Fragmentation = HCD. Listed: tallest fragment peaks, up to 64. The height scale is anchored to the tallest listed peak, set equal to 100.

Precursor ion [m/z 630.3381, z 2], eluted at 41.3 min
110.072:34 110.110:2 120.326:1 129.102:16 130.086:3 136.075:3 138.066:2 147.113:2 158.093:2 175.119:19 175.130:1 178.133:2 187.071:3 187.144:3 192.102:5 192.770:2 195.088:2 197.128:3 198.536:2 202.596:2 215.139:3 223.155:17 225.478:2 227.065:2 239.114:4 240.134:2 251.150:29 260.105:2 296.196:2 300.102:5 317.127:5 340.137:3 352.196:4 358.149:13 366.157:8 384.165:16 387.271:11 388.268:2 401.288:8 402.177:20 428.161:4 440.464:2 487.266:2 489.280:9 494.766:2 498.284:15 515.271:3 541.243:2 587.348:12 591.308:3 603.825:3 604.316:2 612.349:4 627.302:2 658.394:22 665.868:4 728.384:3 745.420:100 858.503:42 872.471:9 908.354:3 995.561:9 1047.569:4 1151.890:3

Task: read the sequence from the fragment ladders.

The precursor has m/z 630.3381 and charge 2+, which gives a neutral mass of 1258.662 Da.

The y-ion series, read from the C-terminus, with a start of 19.018 (water plus a proton):
y1 175.119: +156.101 = R
y3 401.288: +226.169 = perhaps L/I + L/I
y? 587.348: +186.060 = a gap consistent with W, or A + D, or E + G
y? 658.394: +71.046 = A
y? 745.420: +87.026 = S
y? 858.503: +113.083 = L/I
y? 995.561: +137.058 = H
From the final y ion to the whole peptide (MH+): 264.11 = a gap consistent with T + Y

Reading, N- to C-terminus: [264.11 Da]HLSA[186.060 Da][226.169 Da]R (unresolved stretches are given as masses). L = Leu or Ile.

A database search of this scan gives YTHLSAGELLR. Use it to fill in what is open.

264.11: YT, 264.111 by calculation
186.060: GE, 186.064 by calculation
226.169: LL, 226.168 by calculation
Its calculated mass is 1258.667 Da, and the precursor gives 1258.662.

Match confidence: 99%
Annotation:
| m/z | ion |
|---|---|
| 110.072 | imm(H) |
| 136.075 | imm(Y) |
| 158.093 | y1-NH3 |
| 175.119 | y1 |
| 187.071 | int. GE |
| 223.155 | int. HL-CO |
| 239.114 | int. TH |
| 251.150 | int. HL |
| 352.196 | int. THL |
| 384.165 | b3-H2O |
| 401.288 | y3 |
| 402.177 | b3 |
| 489.280 | y9-H2O 2+ |
| 498.284 | y9 2+ |
| 587.348 | y5 |
| 658.394 | y6 |
| 745.420 | y7 |
| 858.503 | y8 |
| 995.561 | y9 |